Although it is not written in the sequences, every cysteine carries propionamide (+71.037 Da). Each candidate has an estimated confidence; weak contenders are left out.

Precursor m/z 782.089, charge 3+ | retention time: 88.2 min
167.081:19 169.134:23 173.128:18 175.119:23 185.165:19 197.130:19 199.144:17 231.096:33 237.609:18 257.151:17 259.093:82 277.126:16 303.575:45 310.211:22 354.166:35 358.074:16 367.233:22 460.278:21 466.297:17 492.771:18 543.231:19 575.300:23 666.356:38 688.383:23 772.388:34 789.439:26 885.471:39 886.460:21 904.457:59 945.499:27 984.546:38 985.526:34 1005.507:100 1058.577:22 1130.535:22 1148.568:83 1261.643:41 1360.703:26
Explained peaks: {"y4": 460.278, "y5": 575.300, "y6": 688.383, "y7": 789.439, "y8": 904.457, "y9": 1005.507, "y10": 1148.568, "y11": 1261.643, "y12": 1360.703, "b2": 259.093, "b7": 772.388, "b8": 885.471, "b9": 984.546, "y8-H2O": 886.460, "y10-H2O": 1130.535, "b3-H2O": 354.166, "a2": 231.096, "int(PV-CO)": 169.134, "int(PV)": 197.130, "int(VV)": 199.144, "int(LE[Methyl])": 257.151, "int(PVL)": 310.211, "int(GPVL)": 367.233}
Peptide call: EEIFGPVLVVLE[Methyl]TDTLDEAIK
Probability correct: 0.90
Elemental formula: C107H174N22O36 | Theoretical neutral mass: 2343.2461 Da | Intensity explained: 70% | Bonds covered: 12 of 20 | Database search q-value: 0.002

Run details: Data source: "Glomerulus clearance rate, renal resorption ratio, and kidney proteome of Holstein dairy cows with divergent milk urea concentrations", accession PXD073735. This one is from Bos taurus. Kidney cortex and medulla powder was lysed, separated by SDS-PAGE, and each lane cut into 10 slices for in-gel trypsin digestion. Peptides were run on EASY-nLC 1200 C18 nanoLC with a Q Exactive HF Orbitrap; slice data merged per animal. Recorded for this sample: strain: German Holstein; material: kidney cortex and medulla; medium: total mixed ration, 15% crude protein. Protease: trypsin. Note that the instrument was Q Exactive HF.